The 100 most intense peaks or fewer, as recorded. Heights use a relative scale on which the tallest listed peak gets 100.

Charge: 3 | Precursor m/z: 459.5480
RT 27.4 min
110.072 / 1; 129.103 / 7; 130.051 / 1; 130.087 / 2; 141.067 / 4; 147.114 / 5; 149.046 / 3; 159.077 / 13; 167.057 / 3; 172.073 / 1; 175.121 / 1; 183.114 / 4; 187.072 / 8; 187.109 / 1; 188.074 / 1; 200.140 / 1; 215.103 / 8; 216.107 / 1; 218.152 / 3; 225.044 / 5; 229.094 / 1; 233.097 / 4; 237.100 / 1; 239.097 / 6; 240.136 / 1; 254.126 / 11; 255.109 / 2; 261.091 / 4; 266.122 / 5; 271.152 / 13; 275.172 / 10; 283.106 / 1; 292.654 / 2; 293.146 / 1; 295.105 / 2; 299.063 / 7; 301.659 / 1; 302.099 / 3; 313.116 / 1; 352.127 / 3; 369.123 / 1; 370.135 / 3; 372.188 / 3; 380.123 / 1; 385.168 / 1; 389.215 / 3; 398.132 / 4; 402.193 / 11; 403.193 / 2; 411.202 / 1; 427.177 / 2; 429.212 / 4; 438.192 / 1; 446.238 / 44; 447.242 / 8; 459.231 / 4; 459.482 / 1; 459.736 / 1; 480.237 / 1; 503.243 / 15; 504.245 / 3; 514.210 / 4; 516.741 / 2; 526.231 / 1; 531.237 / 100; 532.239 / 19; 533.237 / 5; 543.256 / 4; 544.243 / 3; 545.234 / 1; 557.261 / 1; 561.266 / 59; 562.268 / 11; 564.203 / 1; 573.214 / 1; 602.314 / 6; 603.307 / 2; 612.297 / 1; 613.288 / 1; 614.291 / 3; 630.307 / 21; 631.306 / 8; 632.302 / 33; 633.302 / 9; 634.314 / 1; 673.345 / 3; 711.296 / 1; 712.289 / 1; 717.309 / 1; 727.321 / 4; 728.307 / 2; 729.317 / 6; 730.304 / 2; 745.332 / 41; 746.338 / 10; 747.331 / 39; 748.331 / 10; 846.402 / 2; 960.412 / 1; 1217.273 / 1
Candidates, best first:
#1 [+43.0058]-ARMEVDADGNGAK, almost certain
Monoisotopic mass: 1375.6150 Da | Cleavages seen: 11 of 12 | Source protein: Zinc finger MYND domain-containing protein 19 (ZMYND19, Q96E35) | Residues: 38-50 | Organism: Homo sapiens | Neutral mass: 1375.622 Da
Annotation: 129.103 = y1-18, 130.087 = y1-17, 147.114 = y1, 159.077 = int. DA-28, 172.073 = int. GN, 187.072 = int. DA, 187.109 = int. VD-28, 188.074 = int. DA iso1, 200.140 = y2-18, 215.103 = int. VD, 216.107 = int. VD iso1, 218.152 = y2, 229.094 = int. GNG, 233.097 = int. ME-28, 254.126 = b2-17, 261.091 = int. ME, 266.122 = b4^2+, 271.152 = b2, 275.172 = y3, 302.099 = int. DAD, 372.188 = y4-17, 385.168 = b3-17, 389.215 = y4, 402.193 = b3, 403.193 = b3 iso1, 429.212 = y5-17, 446.238 = y5, 447.242 = y5 iso1, 503.243 = a4, 504.245 = a4 iso1, 514.210 = b4-17, 531.237 = b4, 532.239 = b4 iso1, 543.256 = y6-18, 544.243 = y6-17, 545.234 = y11-17^2+, 561.266 = y6, 562.268 = y6 iso1, 602.314 = a5, 612.297 = b5-18, 614.291 = y7-18, 630.307 = b5, 631.306 = b5 iso1, 632.302 = y7, 633.302 = y7 iso1, 727.321 = b6-18, 728.307 = b6-17, 729.317 = y8-18, 730.304 = y8-17, 745.332 = b6, 746.338 = b6 iso1, 747.331 = y8, 748.331 = y8 iso1, 846.402 = y9

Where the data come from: Sample origin: Homo sapiens. Fragmented by HCD.